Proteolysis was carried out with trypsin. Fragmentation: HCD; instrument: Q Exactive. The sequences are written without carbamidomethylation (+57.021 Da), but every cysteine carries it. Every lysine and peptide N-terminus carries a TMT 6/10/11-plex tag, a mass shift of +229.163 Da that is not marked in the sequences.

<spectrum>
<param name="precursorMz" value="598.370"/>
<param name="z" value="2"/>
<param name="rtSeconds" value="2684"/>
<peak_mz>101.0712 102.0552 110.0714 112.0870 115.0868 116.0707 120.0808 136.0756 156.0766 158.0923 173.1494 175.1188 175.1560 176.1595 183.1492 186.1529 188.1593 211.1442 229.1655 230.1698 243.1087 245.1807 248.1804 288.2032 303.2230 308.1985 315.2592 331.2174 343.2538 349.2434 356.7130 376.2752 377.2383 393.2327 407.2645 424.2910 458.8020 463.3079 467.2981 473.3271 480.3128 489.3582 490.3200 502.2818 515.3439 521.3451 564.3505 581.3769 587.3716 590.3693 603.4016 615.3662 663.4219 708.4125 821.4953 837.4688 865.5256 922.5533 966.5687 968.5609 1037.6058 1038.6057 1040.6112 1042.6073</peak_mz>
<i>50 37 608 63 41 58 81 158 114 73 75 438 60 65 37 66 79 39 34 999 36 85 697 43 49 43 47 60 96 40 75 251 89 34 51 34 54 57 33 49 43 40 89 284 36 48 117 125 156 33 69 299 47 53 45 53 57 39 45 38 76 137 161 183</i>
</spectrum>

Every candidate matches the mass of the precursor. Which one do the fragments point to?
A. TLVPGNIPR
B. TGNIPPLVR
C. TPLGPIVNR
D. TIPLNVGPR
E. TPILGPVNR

(B)
b and y ions with a match: 3 for A, 7 for B, 3 for C, 3 for D and 3 for E.

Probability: 0.98
Matched peaks: {"230.1698": "whole tag", "175.1188": "y1", "615.3662": "b4", "502.2818": "b3", "587.3716": "a4", "581.3769": "y5", "564.3505": "y5-NH3", "158.0923": "y1-NH3", "112.0870": "immonium R-NH3", "331.2174": "b1", "865.5256": "y8", "407.2645": "internal-PPLV", "303.2230": "a1", "308.1985": "internal-IPP", "922.5533": "b7", "467.2981": "y4-NH3"}